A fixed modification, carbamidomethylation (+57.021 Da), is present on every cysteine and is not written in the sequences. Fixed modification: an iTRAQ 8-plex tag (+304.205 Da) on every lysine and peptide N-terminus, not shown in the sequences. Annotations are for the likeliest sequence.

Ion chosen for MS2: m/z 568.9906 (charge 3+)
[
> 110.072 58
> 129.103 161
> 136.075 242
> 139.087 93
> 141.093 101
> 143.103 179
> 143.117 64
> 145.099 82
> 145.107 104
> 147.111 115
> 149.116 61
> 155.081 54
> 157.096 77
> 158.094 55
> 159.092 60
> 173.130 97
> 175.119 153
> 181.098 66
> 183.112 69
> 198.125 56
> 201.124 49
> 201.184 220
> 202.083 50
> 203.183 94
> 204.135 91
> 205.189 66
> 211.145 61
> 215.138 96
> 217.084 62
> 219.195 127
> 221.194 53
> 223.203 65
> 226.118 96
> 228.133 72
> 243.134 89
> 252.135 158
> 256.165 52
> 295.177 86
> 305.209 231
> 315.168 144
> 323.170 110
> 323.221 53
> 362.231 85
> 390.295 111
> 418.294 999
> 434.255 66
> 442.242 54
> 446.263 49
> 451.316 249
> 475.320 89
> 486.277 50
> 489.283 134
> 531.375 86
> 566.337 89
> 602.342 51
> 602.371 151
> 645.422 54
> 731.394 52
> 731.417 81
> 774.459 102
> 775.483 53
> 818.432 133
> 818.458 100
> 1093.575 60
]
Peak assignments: y1-NH3 158.094; y1 175.119; int PGA 226.118; int PPG 252.135; int LSN 315.168; int PPGA 323.170; a1 390.295; b1 418.294; y4 489.283; y5 602.371; y6 731.394; y7 818.432; y10 1093.575
First choice: IPPGAFSELSNLR (firm)
Molecular formula: C70[13C]7H125N20[15N]O22
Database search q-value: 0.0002
Source protein: LRRNT domain-containing protein (PODN, A0ABI7ZD87)
Protein positions: 293-305
Organism: Felis catus
Observed mass: 1703.950 Da
Residues whose order the peaks leave open: G4-F6, S10-L12

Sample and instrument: Species sampled: Felis catus. Sample conditions: time: 7 days post-infection. The proteins had been digested by trypsin. Data acquired on TripleTOF 5600.